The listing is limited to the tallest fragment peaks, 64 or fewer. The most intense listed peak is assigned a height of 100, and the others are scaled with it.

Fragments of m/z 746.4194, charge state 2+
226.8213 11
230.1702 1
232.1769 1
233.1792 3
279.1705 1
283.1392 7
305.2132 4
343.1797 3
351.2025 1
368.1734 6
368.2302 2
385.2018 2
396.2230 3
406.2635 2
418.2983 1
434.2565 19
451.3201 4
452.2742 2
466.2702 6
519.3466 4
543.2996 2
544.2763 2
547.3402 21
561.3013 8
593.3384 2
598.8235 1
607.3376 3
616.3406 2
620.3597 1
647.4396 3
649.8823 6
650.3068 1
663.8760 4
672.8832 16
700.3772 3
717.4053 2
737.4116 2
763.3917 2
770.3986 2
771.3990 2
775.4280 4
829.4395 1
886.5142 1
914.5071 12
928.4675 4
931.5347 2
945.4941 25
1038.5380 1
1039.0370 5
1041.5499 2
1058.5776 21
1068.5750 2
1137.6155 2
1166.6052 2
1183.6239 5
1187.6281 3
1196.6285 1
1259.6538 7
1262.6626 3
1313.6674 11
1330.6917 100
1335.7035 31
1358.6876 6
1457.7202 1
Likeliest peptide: [TMTpro]-EIPMRPGQLF (99%)
Calculated monoisotopic mass: 1490.8240 Da | Error: +0.2 ppm | Explained intensity: 39% | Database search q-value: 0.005 | Specificity: one end was not made by the enzyme
Ions assigned: 279.1705 (y2) | 283.1392 (internal-PGQ) | 305.2132 (whole tag) | 385.2018 (internal-PMR) | 396.2230 (internal-PGQL) | 406.2635 (a1) | 434.2565 (b1) | 466.2702 (b5++) | 519.3466 (a2) | 544.2763 (y5-NH3) | 547.3402 (b2) | 561.3013 (y5) | 598.8235 (b8-NH3++) | 607.3376 (b8++) | 663.8760 (b9++) | 700.3772 (y6-NH3) | 717.4053 (y6) | 737.4116 (parent-H2O++) | 775.4280 (b4) | 914.5071 (b5-NH3) | 928.4675 (y8-NH3) | 931.5347 (b5) | 945.4941 (y8) | 1041.5499 (y9-NH3) | 1058.5776 (y9) | 1068.5750 (b7-NH3) | 1196.6285 (b8-NH3)

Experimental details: Protein cleavage by trypsin. Mass spectrometer: Orbitrap Fusion Lumos.